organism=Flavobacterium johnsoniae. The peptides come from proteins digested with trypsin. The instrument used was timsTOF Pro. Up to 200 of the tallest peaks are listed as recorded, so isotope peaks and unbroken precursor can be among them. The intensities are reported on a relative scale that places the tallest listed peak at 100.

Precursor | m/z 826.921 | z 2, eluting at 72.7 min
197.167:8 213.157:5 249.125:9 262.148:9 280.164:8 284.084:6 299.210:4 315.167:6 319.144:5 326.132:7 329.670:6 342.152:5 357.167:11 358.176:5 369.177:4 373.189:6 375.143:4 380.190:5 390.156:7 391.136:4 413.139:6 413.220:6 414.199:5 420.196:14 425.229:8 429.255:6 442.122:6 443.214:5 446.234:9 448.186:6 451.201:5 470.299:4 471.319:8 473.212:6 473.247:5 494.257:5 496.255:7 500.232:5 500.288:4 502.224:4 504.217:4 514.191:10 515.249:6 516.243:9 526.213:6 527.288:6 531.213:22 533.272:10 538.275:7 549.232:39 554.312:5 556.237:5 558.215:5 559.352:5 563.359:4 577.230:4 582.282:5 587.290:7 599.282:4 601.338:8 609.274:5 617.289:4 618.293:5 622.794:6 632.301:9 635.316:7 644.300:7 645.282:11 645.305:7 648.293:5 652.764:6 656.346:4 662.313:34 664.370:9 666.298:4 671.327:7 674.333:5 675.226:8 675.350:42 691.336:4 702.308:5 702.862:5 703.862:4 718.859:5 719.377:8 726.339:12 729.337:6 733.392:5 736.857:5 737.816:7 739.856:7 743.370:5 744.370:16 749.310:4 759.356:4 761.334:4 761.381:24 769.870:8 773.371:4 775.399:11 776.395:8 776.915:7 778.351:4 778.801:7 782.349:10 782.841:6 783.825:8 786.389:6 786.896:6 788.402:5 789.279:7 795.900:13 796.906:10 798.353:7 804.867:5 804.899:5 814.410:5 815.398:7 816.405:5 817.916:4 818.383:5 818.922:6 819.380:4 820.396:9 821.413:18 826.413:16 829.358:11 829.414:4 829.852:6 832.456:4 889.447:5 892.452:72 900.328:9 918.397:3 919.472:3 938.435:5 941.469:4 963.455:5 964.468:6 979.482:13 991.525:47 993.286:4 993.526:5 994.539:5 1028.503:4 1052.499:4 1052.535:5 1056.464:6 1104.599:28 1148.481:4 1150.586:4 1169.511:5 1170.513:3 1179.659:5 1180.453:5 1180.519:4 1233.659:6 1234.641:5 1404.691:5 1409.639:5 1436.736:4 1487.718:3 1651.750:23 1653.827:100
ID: TFGNEIVAFDLNANK - secure
Molecular formula: C74H113N19O24; Backbone bonds with an ion: 8 of 14; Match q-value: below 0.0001; Protein: CarboxypepD_reg-like domain-containing protein (SAMN05444388_103111, A0A1M5KKC6); Species: Flavobacterium johnsoniae; Observed mass: 1651.827 Da; Order taken from the database: T1-F2, G3-N4, D10-L11, N12-K15
Peak annotations: 446.234: y4, 674.333: y6 +DL, 821.413: y7 +F, 892.452: y8 +A, 991.525: y9 +V, 496.255: y9^2+, 1104.599: y10 +I, 1233.659: y11 +E, 1404.691: y13 +GN, 702.862: y13^2+, 249.125: b2 +TF, 420.196: b4 +GN, 549.232: b5 +E, 662.313: b6 +I, 761.381: b7 +V, 979.482: b9 +AF, 315.167: y3-17, 656.346: y6-18, 531.213: b5-18, 644.300: b6-18, 645.282: b6-17, 743.370: b7-18, 744.370: b7-17, 814.410: b8-18, 815.398: b8-17, 817.916: p-18^2+, 414.199: int. GNEI, 816.405: b8-17 isotope